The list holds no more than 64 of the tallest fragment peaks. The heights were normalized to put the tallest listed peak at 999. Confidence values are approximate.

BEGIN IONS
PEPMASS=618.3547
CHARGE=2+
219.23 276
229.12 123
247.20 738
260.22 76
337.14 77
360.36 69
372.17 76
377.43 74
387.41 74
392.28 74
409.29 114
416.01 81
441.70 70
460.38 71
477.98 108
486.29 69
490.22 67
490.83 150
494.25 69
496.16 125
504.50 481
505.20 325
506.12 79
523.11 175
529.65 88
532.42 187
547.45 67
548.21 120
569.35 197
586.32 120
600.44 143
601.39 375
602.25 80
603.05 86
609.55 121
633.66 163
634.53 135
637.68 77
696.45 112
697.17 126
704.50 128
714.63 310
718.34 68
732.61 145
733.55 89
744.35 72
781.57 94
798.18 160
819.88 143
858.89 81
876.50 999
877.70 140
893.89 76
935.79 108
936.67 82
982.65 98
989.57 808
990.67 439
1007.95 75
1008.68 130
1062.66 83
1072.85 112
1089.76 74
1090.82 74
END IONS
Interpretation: VFLGDTVPFIK (99%)
Modified residues: none
Chemical formula: C61H94N12O15
Mass error: -1.1 ppm
Backbone bonds with an ion: 6 of 10
Organism: Mus musculus
Observed mass: 1234.695 Da
Cleavage: one end was not made by the enzyme
Order not fixed by the main ion series: V1-F2, G4-D5, T6-V7, P8-F9
Fragment annotation: 260.22: y2, 504.50: y4, 704.50: y6, 876.50: y8, 989.57: y9, 247.20: b2, 360.36: b3, 532.42: b5, 732.61: b7, 1089.76: b10, 229.12: b2-H2O, 714.63: b7-H2O, 219.23: a2, 609.55: precursor-H2O^2, 733.55: b7 isotope, 990.67: y9 isotope

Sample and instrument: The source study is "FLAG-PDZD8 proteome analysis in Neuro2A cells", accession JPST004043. The sample is from Mus musculus. Anti-FLAG immunopurification from whole cell extracts, SDS-PAGE with silver staining, shotgun LC-MS/MS on an LTQ Orbitrap. Sample conditions: strain: Neuro2A; material: anti-FLAG immunoprecipitate from whole cell extract; extract: anti-FLAG affinity purification, SDS-PAGE. Proteolytic enzyme: trypsin. The instrument in this experiment was LTQ Orbitrap. Fragments were measured at unit resolution, so match them within 0.5 m/z.